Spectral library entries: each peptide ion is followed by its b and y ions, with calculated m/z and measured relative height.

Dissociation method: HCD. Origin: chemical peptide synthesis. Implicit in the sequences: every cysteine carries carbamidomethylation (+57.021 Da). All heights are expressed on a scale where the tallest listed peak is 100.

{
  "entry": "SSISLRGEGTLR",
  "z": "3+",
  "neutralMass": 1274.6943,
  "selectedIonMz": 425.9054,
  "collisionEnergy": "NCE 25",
  "mz_array": [175.071, 175.119, 394.722, 446.272, 451.264, 494.780, 551.322, 594.838, 632.336],
  "intensity_array": [10, 2, 2, 2, 10, 100, 82, 20, 1],
  "assignment": ["b2", "y1", "y7++", "y4", "y8++", "y9++", "y10++", "y11++", "y6"]
}

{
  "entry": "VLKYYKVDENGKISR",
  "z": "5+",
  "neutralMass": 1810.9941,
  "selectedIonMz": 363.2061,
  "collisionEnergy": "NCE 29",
  "mz_array": [175.119, 188.121, 213.160, 252.169, 262.151, 280.679, 337.701, 375.235, 382.547, 398.242, 402.222, 436.902, 437.231, 459.736, 491.256, 503.330, 504.318, 509.270, 533.954, 560.352, 573.317, 654.849, 655.343, 674.394, 736.381, 803.437, 918.464, 1017.532],
  "intensity_array": [22, 5, 3, 7, 70, 47, 14, 100, 7, 1, 13, 10, 13, 34, 39, 9, 3, 35, 28, 30, 38, 15, 20, 7, 8, 5, 10, 8],
  "assignment": ["y1", "y3++", "b2", "y4++", "y2", "y5++", "y6++", "y3", "y10+++", "b6++", "y7++", "y11+++", "b11+++", "y8++", "y12+++", "y4", "b4", "y9++", "y13+++", "y5", "y10++", "y11++", "b11++", "y6", "y12++", "y7", "y8", "y9"]
}

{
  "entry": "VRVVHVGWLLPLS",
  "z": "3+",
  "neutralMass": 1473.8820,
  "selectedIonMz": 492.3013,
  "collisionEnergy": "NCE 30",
  "mz_array": [106.050, 110.071, 219.134, 296.190, 316.187, 345.724, 374.235, 467.275, 523.817, 580.359, 591.373, 628.885, 685.427, 690.441, 747.462, 933.542, 1046.626],
  "intensity_array": [21, 2, 2, 2, 17, 3, 6, 52, 100, 62, 6, 4, 3, 4, 5, 4, 5],
  "assignment": ["y1", "Imm-H", "y2", "b5++", "y3", "b6++", "b7++", "b8++", "b9++", "b10++", "b5", "b11++", "b12++", "b6", "b7", "b8", "b9"]
}

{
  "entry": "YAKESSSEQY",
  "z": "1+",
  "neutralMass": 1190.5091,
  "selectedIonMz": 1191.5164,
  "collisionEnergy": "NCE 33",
  "mz_array": [235.108, 310.140, 363.203, 492.245, 579.277, 613.246, 666.309, 753.341, 882.384, 957.416, 1010.443, 1028.453],
  "intensity_array": [12, 13, 23, 100, 41, 8, 25, 23, 47, 44, 50, 19],
  "assignment": ["b2", "y2", "b3", "b4", "b5", "y5", "b6", "b7", "b8", "y8", "b9", "y9"]
}

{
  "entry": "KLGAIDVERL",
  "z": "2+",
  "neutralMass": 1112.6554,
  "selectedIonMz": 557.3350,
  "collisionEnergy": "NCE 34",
  "mz_array": [132.102, 242.186, 288.203, 299.208, 370.245, 417.246, 483.329, 491.788, 516.314, 598.356, 631.341, 744.425, 815.462, 872.484, 985.568],
  "intensity_array": [6, 20, 12, 4, 6, 4, 4, 4, 28, 4, 22, 16, 8, 100, 48],
  "assignment": ["y1", "b2", "y2", "b3", "b4", "y3", "b5", "b9++", "y4", "b6", "y5", "y6", "y7", "y8", "y9"]
}

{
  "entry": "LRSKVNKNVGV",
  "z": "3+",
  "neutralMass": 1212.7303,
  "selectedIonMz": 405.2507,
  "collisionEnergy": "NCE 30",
  "mz_array": [118.086, 175.108, 270.192, 292.698, 349.719, 357.224, 413.767, 470.788, 485.319, 516.314, 520.322, 548.833, 584.388, 630.357, 698.431, 826.526],
  "intensity_array": [56, 67, 10, 19, 6, 100, 31, 54, 42, 8, 58, 77, 8, 17, 10, 6],
  "assignment": ["y1", "y2", "b2", "b5++", "b6++", "b3", "b7++", "b8++", "b4", "y5", "b9++", "b10++", "b5", "y6", "b6", "b7"]
}